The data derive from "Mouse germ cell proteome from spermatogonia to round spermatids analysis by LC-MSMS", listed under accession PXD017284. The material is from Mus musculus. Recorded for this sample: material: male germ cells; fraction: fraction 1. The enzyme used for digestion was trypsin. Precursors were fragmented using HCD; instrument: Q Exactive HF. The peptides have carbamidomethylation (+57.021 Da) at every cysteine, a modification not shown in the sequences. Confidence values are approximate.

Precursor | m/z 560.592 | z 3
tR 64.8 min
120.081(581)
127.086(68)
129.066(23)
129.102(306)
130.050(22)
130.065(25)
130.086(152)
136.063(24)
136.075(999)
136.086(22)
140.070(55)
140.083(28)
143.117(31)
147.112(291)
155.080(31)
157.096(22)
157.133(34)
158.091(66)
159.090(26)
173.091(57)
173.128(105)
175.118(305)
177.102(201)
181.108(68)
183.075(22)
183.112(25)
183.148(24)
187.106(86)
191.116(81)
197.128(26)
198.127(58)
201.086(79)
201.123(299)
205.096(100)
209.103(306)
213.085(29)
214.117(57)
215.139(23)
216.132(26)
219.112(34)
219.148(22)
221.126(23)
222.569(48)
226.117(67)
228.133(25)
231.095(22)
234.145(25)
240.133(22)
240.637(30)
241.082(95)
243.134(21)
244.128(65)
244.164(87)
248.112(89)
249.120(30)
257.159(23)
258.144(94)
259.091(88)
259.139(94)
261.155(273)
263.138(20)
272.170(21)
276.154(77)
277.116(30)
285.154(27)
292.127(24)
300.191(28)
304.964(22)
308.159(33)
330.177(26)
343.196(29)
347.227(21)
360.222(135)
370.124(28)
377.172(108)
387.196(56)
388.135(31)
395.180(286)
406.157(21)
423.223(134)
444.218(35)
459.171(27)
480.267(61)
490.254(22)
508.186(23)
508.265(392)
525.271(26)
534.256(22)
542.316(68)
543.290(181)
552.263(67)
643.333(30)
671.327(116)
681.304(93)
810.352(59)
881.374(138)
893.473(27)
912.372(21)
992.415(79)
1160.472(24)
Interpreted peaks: 147.112: y1, 276.154: y2, 423.223: y3, 552.263: y4, 681.304: y5, 810.352: y6, 881.374: y7, 209.103: b2, 395.180: b3, 508.265: b4, 671.327: b5, 129.102: y1-H2O, 130.086: y1-NH3, 258.144: y2-H2O, 534.256: y4-H2O, 992.415: y8-NH3, 377.172: b3-H2O, 490.254: b4-H2O, 181.108: a2, 480.267: a4, 643.333: a5, 173.091: internal AE-CO, 183.075: internal AE-H2O, 201.086: internal AE, 231.095: internal EE-CO, 241.082: internal EE-H2O, 249.120: internal EF-CO, 259.091: internal EE, 277.116: internal EF, 292.127: internal YQ, 370.124: internal EEE-H2O, 388.135: internal EEE, 406.157: internal EEF, 459.171: internal AEEE, 120.081: Imm-F, 136.075: Imm-Y, 159.090: Imm-W
Sequence: HAWLYQAEEEFEK - 0.99
Modifications: none; Intensity explained: 58%; Backbone bonds with an ion: 11 of 12; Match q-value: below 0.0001; Organism: Mus musculus; Measured neutral mass: 1678.754 Da; Stretches of unproven order: H1-A2